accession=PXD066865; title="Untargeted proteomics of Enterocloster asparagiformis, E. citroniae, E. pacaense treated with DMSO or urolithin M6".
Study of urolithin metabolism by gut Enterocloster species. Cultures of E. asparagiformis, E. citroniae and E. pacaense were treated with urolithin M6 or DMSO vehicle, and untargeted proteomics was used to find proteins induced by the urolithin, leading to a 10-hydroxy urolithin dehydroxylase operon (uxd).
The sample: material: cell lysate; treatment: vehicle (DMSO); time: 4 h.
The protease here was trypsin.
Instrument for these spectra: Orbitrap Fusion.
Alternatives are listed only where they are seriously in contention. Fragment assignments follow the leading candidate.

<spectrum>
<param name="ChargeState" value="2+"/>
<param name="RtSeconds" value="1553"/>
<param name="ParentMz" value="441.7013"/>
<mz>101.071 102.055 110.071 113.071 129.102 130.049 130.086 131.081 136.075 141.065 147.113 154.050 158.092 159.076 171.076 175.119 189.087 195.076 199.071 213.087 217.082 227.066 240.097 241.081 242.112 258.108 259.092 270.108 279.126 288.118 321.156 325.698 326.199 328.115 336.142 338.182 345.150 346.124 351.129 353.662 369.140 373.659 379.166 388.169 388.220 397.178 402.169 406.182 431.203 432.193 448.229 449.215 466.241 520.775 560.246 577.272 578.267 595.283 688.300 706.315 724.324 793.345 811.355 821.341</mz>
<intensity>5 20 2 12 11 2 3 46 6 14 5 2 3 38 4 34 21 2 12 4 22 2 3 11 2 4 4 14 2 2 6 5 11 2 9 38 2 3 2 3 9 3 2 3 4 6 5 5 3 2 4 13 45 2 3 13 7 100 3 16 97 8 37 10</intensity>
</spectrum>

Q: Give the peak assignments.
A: 175.119 y1 +R, 338.182 y2 +Y, 466.241 y3 +Q, 595.283 y4 +E, 724.324 y5 +E, 811.355 y6 +S, 406.182 y6²⁺, 159.076 b2 +AS, 288.118 b3 +E, 158.092 y1-NH3, 321.156 y2-NH3, 448.229 y3-H2O, 449.215 y3-NH3, 577.272 y4-H2O, 706.315 y5-H2O, 353.662 y5-H2O²⁺, 793.345 y6-H2O, 397.178 y6-H2O²⁺, 141.065 b2-H2O, 270.108 b3-H2O, 131.081 a2, 189.087 internal-SE-CO, 199.071 internal-SE-H2O, 217.082 internal-SE, 240.097 internal-EQ-H2O, 241.081 internal-EE-H2O, 258.108 internal-EQ, 259.092 internal-EE, 328.115 internal-SEE-H2O, 346.124 internal-SEE, 101.071 imm. Q, 102.055 imm. E, 136.075 imm. Y

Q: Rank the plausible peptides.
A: ASEEQYR
ID confidence: 99%
Could also be: none

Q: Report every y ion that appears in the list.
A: y1, y2, y3, y4, y5 and y6.

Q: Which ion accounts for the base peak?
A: What appears at m/z 595.283 is y4, namely the last 4 residues (EQYR), charge 1+.

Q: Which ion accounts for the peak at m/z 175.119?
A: What appears at m/z 175.119 is y1, namely the last residue (R), charge 1+.